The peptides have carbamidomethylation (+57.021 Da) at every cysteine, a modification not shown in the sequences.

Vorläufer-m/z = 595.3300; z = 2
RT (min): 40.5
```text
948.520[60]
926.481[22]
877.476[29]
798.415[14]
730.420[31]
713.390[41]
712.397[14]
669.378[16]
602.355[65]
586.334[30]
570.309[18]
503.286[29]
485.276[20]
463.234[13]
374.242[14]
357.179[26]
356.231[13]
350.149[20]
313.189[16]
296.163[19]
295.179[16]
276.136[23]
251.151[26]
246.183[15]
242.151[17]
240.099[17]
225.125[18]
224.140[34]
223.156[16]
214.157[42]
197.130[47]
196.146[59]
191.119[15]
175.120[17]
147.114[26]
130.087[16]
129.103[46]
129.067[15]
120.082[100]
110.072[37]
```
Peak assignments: 147.114: y1 | 246.183: y2 | 374.242: y3 | 503.286: y4 | 602.355: y5 | 730.420: y6 | 877.476: y7 | 948.520: y8 | 242.151: b2 | 313.189: b3 | 129.103: y1-H2O | 130.087: y1-NH3 | 356.231: y3-H2O | 485.276: y4-H2O | 712.397: y6-H2O | 713.390: y6-NH3 | 224.140: b2-H2O | 225.125: b2-NH3 | 295.179: b3-H2O | 296.163: b3-NH3 | 570.309: b5-H2O | 669.378: b6-H2O | 798.415: b7-H2O | 926.481: b8-H2O | 214.157: a2 | 586.334: prec-H2O(2+) | 276.136: FQ internal | 357.179: QVE internal | 120.082: immonium F
Best match: QLAFQVEQVK (0.90)
Mods: none | Formula: C54H88N14O16 | Intensity explained: 75% | Residues the ladder does not order: Q1-L2

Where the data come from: The biological material was derived from Homo sapiens. The method of fragmentation was HCD.